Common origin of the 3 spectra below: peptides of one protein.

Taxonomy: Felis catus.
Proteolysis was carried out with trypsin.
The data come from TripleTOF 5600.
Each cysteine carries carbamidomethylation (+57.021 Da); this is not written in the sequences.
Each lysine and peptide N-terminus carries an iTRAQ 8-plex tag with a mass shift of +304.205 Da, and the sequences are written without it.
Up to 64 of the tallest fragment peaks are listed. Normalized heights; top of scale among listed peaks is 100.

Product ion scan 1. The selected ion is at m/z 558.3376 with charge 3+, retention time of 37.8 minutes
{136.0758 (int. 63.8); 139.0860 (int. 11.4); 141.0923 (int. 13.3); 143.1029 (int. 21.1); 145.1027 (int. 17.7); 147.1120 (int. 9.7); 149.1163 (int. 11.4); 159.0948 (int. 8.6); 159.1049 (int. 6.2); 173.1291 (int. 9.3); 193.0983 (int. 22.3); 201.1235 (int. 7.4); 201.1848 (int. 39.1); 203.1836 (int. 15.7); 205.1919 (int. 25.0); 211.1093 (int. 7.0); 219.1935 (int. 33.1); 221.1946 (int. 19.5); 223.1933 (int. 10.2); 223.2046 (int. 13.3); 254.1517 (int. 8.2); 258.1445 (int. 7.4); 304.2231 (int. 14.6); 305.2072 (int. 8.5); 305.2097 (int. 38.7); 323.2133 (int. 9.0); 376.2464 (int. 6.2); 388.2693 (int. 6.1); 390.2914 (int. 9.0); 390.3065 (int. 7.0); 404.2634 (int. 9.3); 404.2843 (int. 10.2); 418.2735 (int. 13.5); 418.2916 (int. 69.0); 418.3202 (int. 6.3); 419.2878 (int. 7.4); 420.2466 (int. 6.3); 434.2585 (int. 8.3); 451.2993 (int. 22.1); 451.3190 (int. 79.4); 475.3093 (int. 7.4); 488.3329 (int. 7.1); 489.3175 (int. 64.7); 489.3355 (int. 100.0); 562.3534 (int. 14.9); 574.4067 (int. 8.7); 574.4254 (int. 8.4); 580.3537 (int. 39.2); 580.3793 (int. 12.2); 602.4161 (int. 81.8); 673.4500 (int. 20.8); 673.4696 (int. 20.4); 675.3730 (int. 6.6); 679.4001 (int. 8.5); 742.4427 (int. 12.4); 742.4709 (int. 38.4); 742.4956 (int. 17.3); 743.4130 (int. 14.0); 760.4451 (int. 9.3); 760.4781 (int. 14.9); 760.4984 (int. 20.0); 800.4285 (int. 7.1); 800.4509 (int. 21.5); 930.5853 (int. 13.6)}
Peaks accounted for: 451.3190 y1+; 580.3537 y2+; 743.4130 y3+; 800.4509 y4+; 418.2916 b1+; 489.3355 b2+; 602.4161 b3+; 673.4500 b4+; 760.4781 b5+; 930.5853 b7+; 562.3534 y2-H2O+; 742.4709 b5-H2O+; 390.3065 a1+; 574.4254 a3+; 173.1291 int(SL-CO); 201.1235 int(SL); 258.1445 int(SLG); 136.0758 imm Y; 305.2097 intact tag
Best hit: LALASLGYEK [high]

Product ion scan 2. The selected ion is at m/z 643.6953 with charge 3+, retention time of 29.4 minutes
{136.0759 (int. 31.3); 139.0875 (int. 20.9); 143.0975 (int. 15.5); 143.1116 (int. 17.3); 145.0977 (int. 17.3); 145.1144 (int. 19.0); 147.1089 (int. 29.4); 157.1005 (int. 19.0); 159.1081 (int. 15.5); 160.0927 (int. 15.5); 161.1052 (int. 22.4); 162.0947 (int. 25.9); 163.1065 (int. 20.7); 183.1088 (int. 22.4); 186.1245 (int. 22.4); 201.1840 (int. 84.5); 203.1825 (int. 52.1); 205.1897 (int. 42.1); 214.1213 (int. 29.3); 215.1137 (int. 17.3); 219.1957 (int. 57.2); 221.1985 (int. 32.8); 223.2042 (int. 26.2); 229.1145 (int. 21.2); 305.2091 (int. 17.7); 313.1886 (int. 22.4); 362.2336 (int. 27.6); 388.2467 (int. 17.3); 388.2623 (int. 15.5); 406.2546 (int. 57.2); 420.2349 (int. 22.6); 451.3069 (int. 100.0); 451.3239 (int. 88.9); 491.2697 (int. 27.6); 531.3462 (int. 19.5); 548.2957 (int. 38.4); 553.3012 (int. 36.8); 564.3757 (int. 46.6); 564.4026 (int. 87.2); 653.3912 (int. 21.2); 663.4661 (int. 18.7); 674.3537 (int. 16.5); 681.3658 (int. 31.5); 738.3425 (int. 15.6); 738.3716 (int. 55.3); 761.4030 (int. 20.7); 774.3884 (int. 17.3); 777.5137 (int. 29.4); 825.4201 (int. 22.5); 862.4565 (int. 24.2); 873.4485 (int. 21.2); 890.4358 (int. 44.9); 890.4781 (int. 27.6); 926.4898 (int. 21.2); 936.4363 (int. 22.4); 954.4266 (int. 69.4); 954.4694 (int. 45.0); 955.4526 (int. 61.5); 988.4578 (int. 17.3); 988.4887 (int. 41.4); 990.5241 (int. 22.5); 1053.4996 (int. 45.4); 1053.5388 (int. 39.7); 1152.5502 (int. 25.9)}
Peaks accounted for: 451.3239 y1+; 564.4026 y2+; 663.4661 y3+; 777.5137 y4+; 406.2546 b1+; 553.3012 b2+; 681.3658 b3+; 738.3716 b4+; 825.4201 b5+; 954.4694 b6+; 1053.4996 b7+; 936.4363 b6-H2O+; 313.1886 int(VVN)
Best hit: TM(+15.99)QGSEVVNVLK [high]

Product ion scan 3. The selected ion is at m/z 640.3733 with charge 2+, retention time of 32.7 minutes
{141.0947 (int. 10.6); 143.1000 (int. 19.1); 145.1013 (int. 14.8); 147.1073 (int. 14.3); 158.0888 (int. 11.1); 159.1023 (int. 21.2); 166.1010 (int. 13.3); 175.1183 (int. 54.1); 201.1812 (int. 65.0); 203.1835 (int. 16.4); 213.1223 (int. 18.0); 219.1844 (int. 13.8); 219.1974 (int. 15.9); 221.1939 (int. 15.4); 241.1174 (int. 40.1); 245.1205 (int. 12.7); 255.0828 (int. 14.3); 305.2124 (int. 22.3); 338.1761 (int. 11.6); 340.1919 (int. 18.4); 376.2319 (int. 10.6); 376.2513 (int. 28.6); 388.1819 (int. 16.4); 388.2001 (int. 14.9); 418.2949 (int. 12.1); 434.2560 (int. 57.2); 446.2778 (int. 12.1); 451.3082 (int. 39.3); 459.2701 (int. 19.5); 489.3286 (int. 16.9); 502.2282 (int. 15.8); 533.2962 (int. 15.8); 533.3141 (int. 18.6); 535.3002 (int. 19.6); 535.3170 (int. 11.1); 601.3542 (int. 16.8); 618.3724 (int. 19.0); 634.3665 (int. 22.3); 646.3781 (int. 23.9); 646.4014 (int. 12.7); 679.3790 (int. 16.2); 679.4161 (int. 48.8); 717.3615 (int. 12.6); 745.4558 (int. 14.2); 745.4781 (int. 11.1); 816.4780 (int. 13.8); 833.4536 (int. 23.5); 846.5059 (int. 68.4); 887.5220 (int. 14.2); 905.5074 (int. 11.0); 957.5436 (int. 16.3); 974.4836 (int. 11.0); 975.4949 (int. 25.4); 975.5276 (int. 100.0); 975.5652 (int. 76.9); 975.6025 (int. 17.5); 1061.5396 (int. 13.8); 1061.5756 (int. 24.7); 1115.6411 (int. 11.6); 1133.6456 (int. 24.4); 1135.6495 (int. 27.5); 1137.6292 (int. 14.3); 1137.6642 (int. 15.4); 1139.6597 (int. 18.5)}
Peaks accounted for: 175.1183 y1+; 446.2778 y4+; 533.2962 y5+; 646.3781 y6+; 745.4558 y7+; 846.5059 y8+; 434.2560 b1+; 535.3002 b2+; 634.3665 b3+; 905.5074 b6+; 245.1205 y2-NH3+; 816.4780 b5-H2O+; 887.5220 b6-H2O+; 305.2124 intact tag
Best hit: ETVLSALSR [fairly high]

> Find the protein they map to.
BRO1 domain-containing protein (PDCD6IP, A0ABI7WEA7).

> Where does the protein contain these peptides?
LALASLGYEK (111-120), ETVLSALSR (165-173), TMQGSEVVNVLK (542-553).

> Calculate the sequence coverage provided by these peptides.
The peptides cover 31 of the 890 residues, i.e. 3%.